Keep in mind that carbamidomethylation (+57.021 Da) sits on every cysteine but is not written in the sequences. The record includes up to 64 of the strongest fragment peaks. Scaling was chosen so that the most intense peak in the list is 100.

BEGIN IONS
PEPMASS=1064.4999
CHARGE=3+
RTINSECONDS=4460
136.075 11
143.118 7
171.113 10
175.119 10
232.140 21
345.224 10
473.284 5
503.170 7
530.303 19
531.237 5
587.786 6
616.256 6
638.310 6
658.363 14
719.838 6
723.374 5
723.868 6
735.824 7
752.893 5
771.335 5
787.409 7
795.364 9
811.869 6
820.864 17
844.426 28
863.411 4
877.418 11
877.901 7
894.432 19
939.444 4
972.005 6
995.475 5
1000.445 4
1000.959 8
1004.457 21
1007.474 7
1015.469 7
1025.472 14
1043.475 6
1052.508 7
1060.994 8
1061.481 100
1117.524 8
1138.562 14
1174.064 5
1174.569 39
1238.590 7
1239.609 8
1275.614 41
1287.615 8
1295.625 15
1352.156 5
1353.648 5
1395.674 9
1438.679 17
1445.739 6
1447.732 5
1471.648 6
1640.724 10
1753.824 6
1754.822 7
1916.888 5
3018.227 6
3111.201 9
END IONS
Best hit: VASGN(deam)DHLVMLTNDGDLYTLGCGEQGQLGR, fairly high, 90%
Modifications: deamidation on N5
Theoretical neutral mass: 3190.4659 Da
Precursor error: +3.7 ppm
Explained intensity: 76%
Cleavages seen: 21 of 29
From protein: Regulator of chromosome condensation (Rcc1, Q8VE37)
Location: 177-206
Peaks accounted for: Y immonium 136.075; a2 143.118; b2 171.113; y1 175.119; y2 232.140; y3 345.224; y4 473.284; y5 530.303; y10++ 531.237; y11++ 587.786; y12++ 638.310; y6 658.363; y13++ 719.838; y7 787.409; b8 795.364; b16-H2O++ 811.869; b16++ 820.864; y8 844.426; b17++ 877.418; b9 894.432; b19-H2O++ 1000.445; b19-NH3++ 1000.959; y9 1004.457; b10-H2O 1007.474; b10 1025.472; y10-H2O 1043.475; y10 1061.481; b11 1138.562; y11 1174.569; b12 1239.609; y12 1275.614; b13 1353.648; y13 1438.679; b28-H2O++ 1471.648; b16 1640.724; b17 1753.824; b17 isotope 1754.822; b18 1916.888

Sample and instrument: The biological source of the sample is Mus musculus. Experimental condition: material: primary myoblasts; genotype: floxed control (Tnf flox); time: 2 days differentiation; extract: nuclear protein fraction. Protease for the digest: trypsin. Mass spectrometer Orbitrap Exploris 480, fragmentation HCD.